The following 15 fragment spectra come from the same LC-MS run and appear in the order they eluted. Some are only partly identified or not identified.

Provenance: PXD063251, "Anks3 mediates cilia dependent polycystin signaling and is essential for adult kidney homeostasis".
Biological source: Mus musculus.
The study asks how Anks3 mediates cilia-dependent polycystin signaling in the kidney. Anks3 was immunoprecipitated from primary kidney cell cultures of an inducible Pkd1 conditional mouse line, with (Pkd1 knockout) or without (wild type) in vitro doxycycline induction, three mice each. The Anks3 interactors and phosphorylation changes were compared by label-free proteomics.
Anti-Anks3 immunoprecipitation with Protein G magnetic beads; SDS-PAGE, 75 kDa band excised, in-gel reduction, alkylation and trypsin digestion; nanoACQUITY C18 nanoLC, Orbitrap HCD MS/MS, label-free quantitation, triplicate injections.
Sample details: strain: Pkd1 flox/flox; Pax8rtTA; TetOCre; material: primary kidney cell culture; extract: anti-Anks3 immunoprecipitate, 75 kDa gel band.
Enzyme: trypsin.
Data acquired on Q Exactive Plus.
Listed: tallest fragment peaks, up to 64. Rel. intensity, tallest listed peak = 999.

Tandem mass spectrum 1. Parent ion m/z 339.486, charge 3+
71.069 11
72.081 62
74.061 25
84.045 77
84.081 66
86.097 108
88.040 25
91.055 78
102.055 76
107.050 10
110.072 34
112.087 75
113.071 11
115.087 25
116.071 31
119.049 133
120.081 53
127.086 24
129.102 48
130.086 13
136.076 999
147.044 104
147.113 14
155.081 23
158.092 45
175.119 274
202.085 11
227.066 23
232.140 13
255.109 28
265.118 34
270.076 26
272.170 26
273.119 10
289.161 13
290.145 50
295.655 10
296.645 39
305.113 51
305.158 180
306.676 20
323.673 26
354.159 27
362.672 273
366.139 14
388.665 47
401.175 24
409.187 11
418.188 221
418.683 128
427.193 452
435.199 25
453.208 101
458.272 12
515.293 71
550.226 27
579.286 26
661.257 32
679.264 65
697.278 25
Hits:
1. YEDRYDR - confident
PTMs: none
Molecular formula: C43H61N13O16
Taxon: Mus musculus
Peak identities:
- y1, 175.119
- y2, 290.145
- y3, 453.208
- y4++, 305.158
- y5++, 362.672
- y6++, 427.193
- y1-NH3, 158.092
- y2-NH3, 273.119
- y3-H2O, 435.199
- y4-NH3++, 296.645
- y5-NH3++, 354.159
- y6-H2O++, 418.188
- y6-NH3++, 418.683
- a2, 265.118
- internal EDR, 401.175
- internal DRYD, 550.226
- imm(E-H2O), 84.045
- imm(D), 88.040
- imm(E), 102.055
- imm(R-NH3), 112.087
- imm(Y), 136.076

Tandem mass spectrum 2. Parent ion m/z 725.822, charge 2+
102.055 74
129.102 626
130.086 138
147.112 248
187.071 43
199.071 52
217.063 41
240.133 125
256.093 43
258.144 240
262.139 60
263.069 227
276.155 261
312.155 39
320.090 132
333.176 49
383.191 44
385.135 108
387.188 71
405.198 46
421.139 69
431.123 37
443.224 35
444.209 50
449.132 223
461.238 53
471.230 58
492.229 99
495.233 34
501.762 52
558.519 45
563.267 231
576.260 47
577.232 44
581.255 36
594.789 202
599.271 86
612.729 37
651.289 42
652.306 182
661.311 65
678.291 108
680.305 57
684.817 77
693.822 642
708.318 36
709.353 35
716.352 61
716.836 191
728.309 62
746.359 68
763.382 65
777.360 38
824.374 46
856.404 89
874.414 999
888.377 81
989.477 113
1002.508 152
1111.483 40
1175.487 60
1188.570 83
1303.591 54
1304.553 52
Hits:
1. M(ox)DGEKPVDASEEK - confident
PTMs: oxidation on M1
Molecular formula: C58H95N15O26S
Taxon: Mus musculus
Peak identities:
- y1, 147.112
- y2, 276.155
- y3, 405.198
- y4, 492.229
- y5, 563.267
- y6, 678.291
- y7, 777.360
- y8, 874.414
- y9, 1002.508
- y9++, 501.762
- y11, 1188.570
- y11++, 594.789
- y12, 1303.591
- y12++, 652.306
- b2, 263.069
- b3, 320.090
- b4, 449.132
- b5, 577.232
- b8, 888.377
- b11, 1175.487
- y1-H2O, 129.102
- y1-NH3, 130.086
- y2-H2O, 258.144
- y3-H2O, 387.188
- y8-H2O, 856.404
- b2-CH4SO, 199.071
- b3-CH4SO, 256.093
- b4-CH4SO, 385.135
- b4-H2O, 431.123
- b7-CH4SO, 709.353
- b8-CH4SO, 824.374
- b11-CH4SO, 1111.483
- a4, 421.139
- precursor-CH4SO++, 693.822
- internal GE, 187.071
- internal PVD, 312.155
- internal PVDA, 383.191
- imm(E), 102.055
Looks chimeric with: RNAEQFKDQADK/2 at m/z 725.36, with y2 262.139, y3 333.176, y4 461.238, b4 471.230, y5 576.260, b6 746.359, b8 989.477

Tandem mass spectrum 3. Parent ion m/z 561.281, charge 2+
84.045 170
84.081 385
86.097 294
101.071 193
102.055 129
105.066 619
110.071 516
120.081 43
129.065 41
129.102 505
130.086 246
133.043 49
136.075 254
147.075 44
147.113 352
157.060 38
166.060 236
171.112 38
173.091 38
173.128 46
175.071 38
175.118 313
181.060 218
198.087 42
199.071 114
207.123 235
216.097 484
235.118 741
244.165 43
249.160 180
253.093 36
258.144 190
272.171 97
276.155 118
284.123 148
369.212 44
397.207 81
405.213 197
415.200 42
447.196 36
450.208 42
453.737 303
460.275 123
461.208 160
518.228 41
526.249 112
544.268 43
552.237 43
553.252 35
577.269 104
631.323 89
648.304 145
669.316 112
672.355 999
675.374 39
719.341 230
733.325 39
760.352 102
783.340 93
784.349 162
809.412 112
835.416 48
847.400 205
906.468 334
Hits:
1. SQPHPDAIEK - confident
PTMs: none
Molecular formula: C48H76N14O17
Taxon: Mus musculus
Peak identities:
- y1, 147.113
- y2, 276.155
- y4, 460.275
- y6, 672.355
- y7, 809.412
- y7++, 405.213
- y8, 906.468
- y8++, 453.737
- b2, 216.097
- b4, 450.208
- b7, 733.325
- y1-H2O, 129.102
- y1-NH3, 130.086
- y2-H2O, 258.144
- b2-H2O, 198.087
- b2-NH3, 199.071
- internal PH-CO, 207.123
- internal PH, 235.118
- internal PDA, 284.123
- internal PDAI, 397.207
- internal PHPD, 447.196
- internal PDAIE, 526.249
- imm(E-H2O), 84.045
- imm(K-NH3), 84.081
- imm(L/I), 86.097
- imm(Q), 101.071
- imm(E), 102.055
- imm(H), 110.071
Looks chimeric with: YLQAASNNSR/2 at m/z 562.28, with y1 175.118, y5 577.269, y6 648.304, y7 719.341, y8 847.400

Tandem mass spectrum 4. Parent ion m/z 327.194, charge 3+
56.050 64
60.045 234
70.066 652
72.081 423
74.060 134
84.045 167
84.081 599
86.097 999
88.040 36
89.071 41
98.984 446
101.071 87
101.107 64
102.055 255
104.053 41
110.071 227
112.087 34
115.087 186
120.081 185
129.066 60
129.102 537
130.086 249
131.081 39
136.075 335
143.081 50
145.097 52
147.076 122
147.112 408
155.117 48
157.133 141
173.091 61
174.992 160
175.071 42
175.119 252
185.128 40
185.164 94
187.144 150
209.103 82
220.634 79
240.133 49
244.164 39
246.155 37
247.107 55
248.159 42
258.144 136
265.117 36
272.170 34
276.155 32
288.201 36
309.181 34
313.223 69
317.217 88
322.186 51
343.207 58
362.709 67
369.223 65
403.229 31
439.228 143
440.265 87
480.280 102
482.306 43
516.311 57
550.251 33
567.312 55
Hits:
1. AAIAHLQQK - probable
PTMs: none
Molecular formula: C43H74N14O12
Taxon: Mus musculus
Peak identities:
- y1, 147.112
- y1++, 74.060
- y3, 403.229
- y4, 516.311
- y6++, 362.709
- b2, 143.081
- y1-H2O, 129.102
- y1-NH3, 130.086
- y2-NH3, 258.144
- a2, 115.087
- internal IAH, 322.186
- imm(Q-NH3), 84.045
- imm(K-NH3), 84.081
- imm(L/I), 86.097
- imm(Q), 101.071
- imm(K), 101.107
- imm(H), 110.071

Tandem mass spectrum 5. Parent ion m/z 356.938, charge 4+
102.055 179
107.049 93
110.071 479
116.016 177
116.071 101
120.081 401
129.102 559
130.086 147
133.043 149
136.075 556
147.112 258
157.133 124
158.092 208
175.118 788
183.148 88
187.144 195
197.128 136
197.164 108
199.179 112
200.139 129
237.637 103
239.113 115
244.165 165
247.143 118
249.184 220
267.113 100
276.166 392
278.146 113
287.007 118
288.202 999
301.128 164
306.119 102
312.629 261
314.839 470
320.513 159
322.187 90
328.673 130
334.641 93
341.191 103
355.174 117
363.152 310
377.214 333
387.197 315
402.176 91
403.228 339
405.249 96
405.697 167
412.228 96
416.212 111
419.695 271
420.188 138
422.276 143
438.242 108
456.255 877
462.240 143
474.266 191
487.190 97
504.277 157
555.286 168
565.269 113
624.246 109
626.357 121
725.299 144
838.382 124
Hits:
1. LTHYHEGLPTTR - probable
PTMs: none
Molecular formula: C63H97N19O19
Taxon: Mus musculus
Peak identities:
- y1, 175.118
- y2, 276.166
- y3, 377.214
- y4, 474.266
- y4++, 237.637
- b7, 838.382
- b7++, 419.695
- y1-NH3, 158.092
- y4-H2O, 456.255
- y6-H2O, 626.357
- b2-H2O, 197.128
- a2, 187.144
- internal THY, 402.176
- internal YHEG, 487.190
- imm(E), 102.055
- imm(H), 110.071
- imm(Y), 136.075

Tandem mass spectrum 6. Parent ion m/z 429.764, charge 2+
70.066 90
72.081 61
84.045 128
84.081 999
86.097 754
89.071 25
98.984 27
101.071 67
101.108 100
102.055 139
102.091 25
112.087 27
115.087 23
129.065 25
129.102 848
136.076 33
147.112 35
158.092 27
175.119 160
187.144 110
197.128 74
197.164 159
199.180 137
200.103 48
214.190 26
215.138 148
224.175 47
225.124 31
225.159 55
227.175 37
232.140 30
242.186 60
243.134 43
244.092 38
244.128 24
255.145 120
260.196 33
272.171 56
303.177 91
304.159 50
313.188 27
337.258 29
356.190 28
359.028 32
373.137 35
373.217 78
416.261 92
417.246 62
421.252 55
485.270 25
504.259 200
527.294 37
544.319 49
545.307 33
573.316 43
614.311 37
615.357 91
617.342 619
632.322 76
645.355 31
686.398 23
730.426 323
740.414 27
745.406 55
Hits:
1. KLLMTPR - confident
PTMs: none
Molecular formula: C38H71N11O9S
Taxon: Mus musculus
Peak identities:
- y1, 175.119
- y2, 272.171
- y3, 373.217
- y4, 504.259
- y5, 617.342
- y6, 730.426
- b2, 242.186
- y1-NH3, 158.092
- y2-NH3, 255.145
- y3-NH3, 356.190
- b2-H2O, 224.175
- b2-NH3, 225.159
- b3-H2O, 337.258
- a1, 101.108
- a2, 214.190
- precursor-NH3++, 421.252
- imm(P), 70.066
- imm(K-NH3), 84.081
- imm(L/I), 86.097
- imm(R-NH3), 112.087

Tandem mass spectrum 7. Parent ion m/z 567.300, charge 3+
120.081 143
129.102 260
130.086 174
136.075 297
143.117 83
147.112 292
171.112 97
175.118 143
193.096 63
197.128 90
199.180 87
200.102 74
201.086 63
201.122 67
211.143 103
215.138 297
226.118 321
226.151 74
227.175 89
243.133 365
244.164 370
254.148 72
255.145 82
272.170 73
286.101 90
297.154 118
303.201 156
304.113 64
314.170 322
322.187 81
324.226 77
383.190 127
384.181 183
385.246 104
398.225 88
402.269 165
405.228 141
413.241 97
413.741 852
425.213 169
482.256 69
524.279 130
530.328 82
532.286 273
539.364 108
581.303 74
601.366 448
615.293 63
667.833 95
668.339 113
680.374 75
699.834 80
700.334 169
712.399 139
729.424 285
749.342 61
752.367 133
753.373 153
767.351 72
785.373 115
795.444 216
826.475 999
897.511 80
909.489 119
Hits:
1. IEAVSDTSAPQAQVGVK - confident
PTMs: none
Molecular formula: C72H122N20O27
Taxon: Mus musculus
Peak identities:
- y1, 147.112
- y3, 303.201
- y4, 402.269
- y5, 530.328
- y6, 601.366
- y7, 729.424
- y8, 826.475
- y8++, 413.741
- y9, 897.511
- b2, 243.133
- b3, 314.170
- b4, 413.241
- b6, 615.293
- y1-H2O, 129.102
- y1-NH3, 130.086
- y4-NH3, 385.246
- y7-NH3, 712.399
- y8-NH3++, 405.228
- b5-H2O, 482.256
- a2, 215.138
- internal AV-CO, 143.117
- internal AV, 171.112
- internal QA, 200.102
- internal EA, 201.086
- internal PQ, 226.118
- internal SDT-H2O, 286.101
- internal APQ, 297.154
- internal SDT, 304.113
- internal PQAQ, 425.213
- internal PQAQV, 524.279
- internal PQAQVG, 581.303

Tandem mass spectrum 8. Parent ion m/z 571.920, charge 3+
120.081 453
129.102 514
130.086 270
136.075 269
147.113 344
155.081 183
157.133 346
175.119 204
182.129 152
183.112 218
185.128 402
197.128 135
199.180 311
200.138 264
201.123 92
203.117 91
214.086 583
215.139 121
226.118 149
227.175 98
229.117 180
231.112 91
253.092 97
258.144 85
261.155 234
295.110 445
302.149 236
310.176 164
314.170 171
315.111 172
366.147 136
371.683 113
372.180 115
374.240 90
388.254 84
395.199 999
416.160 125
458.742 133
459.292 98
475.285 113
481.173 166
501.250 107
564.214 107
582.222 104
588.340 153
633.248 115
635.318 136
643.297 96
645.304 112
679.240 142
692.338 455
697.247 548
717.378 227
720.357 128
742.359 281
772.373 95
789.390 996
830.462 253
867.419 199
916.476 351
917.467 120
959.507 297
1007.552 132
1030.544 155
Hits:
1. FM(ox)ADTDLDPGC(cam)TLNK - confident
PTMs: oxidation on M2 and carbamidomethylation on C11
Molecular formula: C71H112N18O27S2
Taxon: Mus musculus
Peak identities:
- y1, 147.113
- y2, 261.155
- y3, 374.240
- y4, 475.285
- y5, 635.318
- y6, 692.338
- y7, 789.390
- y7++, 395.199
- b2, 295.110
- b3, 366.147
- b4, 481.173
- b5, 582.222
- b6, 697.247
- y1-H2O, 129.102
- y1-NH3, 130.086
- b2-CH4SO, 231.112
- b3-CH4SO, 302.149
- b5-H2O, 564.214
- b6-CH4SO, 633.248
- b6-H2O, 679.240
- internal PG, 155.081
- internal TL-H2O, 197.128
- internal DL-CO, 201.123
- internal TL, 215.139
- internal DL, 229.117
- internal PGC(cam), 315.111
- internal PGC(cam)T, 416.160
- imm(F), 120.081
Looks chimeric with: LAELEEALQK/2 at m/z 572.31, with b2 185.128, b3 314.170, y3 388.254, y4 459.292, y6 717.378, y7 830.462, y8 959.507, y9 1030.544

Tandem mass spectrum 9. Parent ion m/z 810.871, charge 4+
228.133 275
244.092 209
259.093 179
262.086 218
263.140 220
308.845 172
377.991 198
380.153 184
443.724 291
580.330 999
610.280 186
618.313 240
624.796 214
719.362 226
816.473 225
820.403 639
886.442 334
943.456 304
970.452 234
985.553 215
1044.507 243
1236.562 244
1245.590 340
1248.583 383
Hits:
1. GEAGQELLAEDSTDGQSLGHSNTGPGNQDSLR - possible
Peak identities:
- y5, 618.313
- y8, 886.442
- y8++, 443.724
- y9, 943.456
- y10, 1044.507
- y12, 1245.590
- y16++, 820.403
- y19++, 970.452

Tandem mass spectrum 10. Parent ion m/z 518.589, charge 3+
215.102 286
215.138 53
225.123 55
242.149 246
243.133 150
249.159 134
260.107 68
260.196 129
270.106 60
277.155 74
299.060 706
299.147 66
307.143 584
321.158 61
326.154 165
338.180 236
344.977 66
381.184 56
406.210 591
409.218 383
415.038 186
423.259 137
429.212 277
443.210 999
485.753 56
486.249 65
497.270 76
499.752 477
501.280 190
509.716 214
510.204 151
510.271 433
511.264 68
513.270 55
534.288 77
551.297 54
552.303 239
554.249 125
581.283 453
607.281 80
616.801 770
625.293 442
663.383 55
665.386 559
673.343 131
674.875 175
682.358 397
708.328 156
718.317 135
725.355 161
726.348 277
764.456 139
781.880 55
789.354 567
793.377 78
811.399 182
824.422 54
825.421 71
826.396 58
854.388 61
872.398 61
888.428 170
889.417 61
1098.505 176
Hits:
1. DVLQGTEEYLVC(cam)K - confident
PTMs: carbamidomethylation on C12
Molecular formula: C67H108N16O24S
Peak identities:
- y2, 307.143
- y3, 406.210
- y5, 682.358
- y6, 811.399
- y9, 1098.505
- b2, 215.102
- b5, 513.270
- b8, 872.398
- b8-H2O, 854.388

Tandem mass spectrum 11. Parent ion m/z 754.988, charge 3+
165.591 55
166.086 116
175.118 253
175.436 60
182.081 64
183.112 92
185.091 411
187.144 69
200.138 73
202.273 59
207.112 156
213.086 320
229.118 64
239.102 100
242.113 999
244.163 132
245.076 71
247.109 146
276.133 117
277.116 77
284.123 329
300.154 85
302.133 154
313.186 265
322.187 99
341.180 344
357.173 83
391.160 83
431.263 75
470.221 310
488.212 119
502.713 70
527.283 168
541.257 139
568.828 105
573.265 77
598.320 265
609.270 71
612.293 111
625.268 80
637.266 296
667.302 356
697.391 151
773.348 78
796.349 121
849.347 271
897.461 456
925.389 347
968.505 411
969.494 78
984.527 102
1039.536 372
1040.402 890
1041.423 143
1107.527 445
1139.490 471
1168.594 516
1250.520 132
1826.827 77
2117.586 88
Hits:
1. VM(ox)FENPDFQVDEESEEFR - confident
PTMs: oxidation on M2
Molecular formula: C98H139N23O37S
Taxon: Mus musculus
Peak identities:
- y1, 175.118
- y2, 322.187
- y5, 667.302
- y6, 796.349
- y7, 925.389
- y8, 1040.402
- y9, 1139.490
- b2, 247.109
- b5, 637.266
- b7, 849.347
- y10-NH3, 1250.520
- y10-H2O++, 625.268
- b2-CH4SO, 183.112
- b5-CH4SO, 573.265
- a5, 609.270
- internal FEN, 391.160
- internal FENP, 488.212

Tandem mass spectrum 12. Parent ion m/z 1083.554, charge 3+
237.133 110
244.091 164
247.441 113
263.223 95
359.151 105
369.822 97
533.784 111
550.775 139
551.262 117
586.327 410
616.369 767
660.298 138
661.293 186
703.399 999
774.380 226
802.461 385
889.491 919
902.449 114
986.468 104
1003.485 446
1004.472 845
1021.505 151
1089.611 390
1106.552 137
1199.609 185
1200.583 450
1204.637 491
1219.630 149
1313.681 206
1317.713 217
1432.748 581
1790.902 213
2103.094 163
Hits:
1. QPESHVLTEPVLQDSGVDLDSLSVSPASTLK - probable
PTMs: none
Molecular formula: C140H230N36O52
Taxon: Mus musculus
Peak identities:
- y6, 616.369
- y7, 703.399
- y8, 802.461
- y9, 889.491
- y11, 1089.611
- y12, 1204.637
- y13, 1317.713
- y14, 1432.748
- y18, 1790.902
- b9, 1021.505
- b6-H2O, 660.298
- b6-NH3, 661.293
- b7-NH3, 774.380
- b9-H2O, 1003.485
- b9-NH3, 1004.472
- b10-H2O++, 550.775
- b10-NH3++, 551.262
- b11-H2O, 1199.609
- b11-NH3, 1200.583
- b12-NH3, 1313.681
- internal HV, 237.133
- internal QD, 244.091

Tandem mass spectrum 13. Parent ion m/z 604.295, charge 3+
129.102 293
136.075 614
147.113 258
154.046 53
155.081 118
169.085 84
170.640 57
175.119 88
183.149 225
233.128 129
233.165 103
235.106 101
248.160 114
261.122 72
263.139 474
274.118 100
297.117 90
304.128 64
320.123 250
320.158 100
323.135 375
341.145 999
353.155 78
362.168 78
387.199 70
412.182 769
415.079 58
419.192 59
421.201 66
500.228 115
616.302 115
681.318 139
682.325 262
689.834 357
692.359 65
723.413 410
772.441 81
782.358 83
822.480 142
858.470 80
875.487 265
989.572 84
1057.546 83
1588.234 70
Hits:
1. GDFLFSSDHLIEMATK - confident
PTMs: none
Molecular formula: C81H123N19O26S
Taxon: Mus musculus
Peak identities:
- y1, 147.113
- y2, 248.160
- y6, 692.359
- y11++, 616.302
- y12++, 689.834
- b3, 320.123
- b12++, 681.318
- b14++, 782.358
- y1-H2O, 129.102

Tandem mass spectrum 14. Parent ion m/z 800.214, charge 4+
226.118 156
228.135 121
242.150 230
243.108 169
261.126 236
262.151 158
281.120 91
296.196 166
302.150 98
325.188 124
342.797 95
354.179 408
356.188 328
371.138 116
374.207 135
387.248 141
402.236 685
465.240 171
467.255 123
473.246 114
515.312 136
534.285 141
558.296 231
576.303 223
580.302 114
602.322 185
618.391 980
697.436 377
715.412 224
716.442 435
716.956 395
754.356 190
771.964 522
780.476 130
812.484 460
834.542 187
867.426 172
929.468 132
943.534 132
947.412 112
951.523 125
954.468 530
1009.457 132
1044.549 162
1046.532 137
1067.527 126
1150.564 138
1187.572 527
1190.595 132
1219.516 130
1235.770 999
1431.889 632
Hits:
1. IM(ox)LTTPQQIQLNQLQPVPVVKPTVLPGTK - probable
PTMs: oxidation on M2
Molecular formula: C145H249N37O41S
Taxon: Mus musculus
Peak identities:
- y4, 402.236
- y5, 515.312
- y8, 812.484
- y12, 1235.770
- y12++, 618.391
- y14, 1431.889
- y14++, 716.442
- y15++, 780.476
- b2, 261.126
- b3, 374.207
- b5, 576.303
- b8, 929.468
- y7-H2O, 697.436
- y15-NH3++, 771.964
- b5-H2O, 558.296
- internal PQ, 226.118
- internal LN, 228.135
- internal QI, 242.150
- internal NQ, 243.108
- internal VPV, 296.196
- internal QPV, 325.188
- internal PQQI, 467.255

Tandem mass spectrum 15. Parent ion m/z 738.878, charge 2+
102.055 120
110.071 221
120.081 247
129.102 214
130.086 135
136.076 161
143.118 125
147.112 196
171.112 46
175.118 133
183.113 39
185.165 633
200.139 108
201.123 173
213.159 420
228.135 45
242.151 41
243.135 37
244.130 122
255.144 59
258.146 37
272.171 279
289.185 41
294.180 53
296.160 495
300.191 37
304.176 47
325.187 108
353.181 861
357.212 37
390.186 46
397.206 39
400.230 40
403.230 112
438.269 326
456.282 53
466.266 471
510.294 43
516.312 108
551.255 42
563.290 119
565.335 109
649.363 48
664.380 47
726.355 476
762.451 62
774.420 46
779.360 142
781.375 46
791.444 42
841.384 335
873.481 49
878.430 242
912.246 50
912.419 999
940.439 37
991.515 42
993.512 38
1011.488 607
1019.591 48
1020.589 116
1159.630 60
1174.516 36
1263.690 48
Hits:
1. (pyro)-QLAGLVADYYQPR - confident
PTMs: cyclisation to pyroglutamate on the N-terminus
Molecular formula: C68H101N17O20
Taxon: Mus musculus
Peak identities:
- y1, 175.118
- y2, 272.171
- y3, 400.230
- y4, 563.290
- y5, 726.355
- y6, 841.384
- y7, 912.419
- y8, 1011.488
- b3, 296.160
- b4, 353.181
- b5, 466.266
- b6, 565.335
- y2-NH3, 255.144
- a4, 325.187
- a5, 438.269
- internal GL-CO, 143.118
- internal GL, 171.112
- internal LV-CO, 185.165
- internal LV, 213.159
- internal LAG, 242.151
- imm(Y), 136.076